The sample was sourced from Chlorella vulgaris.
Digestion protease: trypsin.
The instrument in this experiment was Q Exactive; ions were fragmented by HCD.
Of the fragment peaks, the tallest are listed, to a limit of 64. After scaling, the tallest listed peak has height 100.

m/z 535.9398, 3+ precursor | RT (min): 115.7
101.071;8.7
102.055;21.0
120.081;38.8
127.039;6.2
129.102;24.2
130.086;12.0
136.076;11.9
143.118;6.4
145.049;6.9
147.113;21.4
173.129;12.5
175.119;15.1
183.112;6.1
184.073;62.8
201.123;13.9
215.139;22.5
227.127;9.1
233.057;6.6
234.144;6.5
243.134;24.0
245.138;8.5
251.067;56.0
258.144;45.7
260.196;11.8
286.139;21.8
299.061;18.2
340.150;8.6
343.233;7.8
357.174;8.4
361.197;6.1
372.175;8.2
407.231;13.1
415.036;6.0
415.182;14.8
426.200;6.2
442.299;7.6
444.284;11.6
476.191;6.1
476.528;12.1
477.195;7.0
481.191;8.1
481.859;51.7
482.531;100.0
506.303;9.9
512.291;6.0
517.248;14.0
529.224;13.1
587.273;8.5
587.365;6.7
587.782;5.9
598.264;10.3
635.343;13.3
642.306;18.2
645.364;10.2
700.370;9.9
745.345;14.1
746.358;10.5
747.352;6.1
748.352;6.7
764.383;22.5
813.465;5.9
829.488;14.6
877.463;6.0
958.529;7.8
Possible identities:
#1 (cam)-DLENLSIEEVM(ox)LK: 65%
#2 D(cam)LENLSIEEVM(ox)LK: 5%
Neutral mass: 1604.798 Da
Ion assignments under the best match: 102.055 [E immonium], 129.102 [y_1-18], 130.086 [y_1-17], 147.113 [y_1], 245.138 [y_4-17^2], 258.144 [a_2], 260.196 [y_2], 286.139 [b_2], 343.233 [y_3-64], 357.174 [int(LEN)], 372.175 [int(IEE)], 407.231 [y_3], 415.182 [b_3], 442.299 [y_4-64], 506.303 [y_4], 529.224 [b_4], 635.343 [y_5], 642.306 [b_5], 747.352 [y_6-17], 764.383 [y_6], 813.465 [y_7-64], 877.463 [y_7]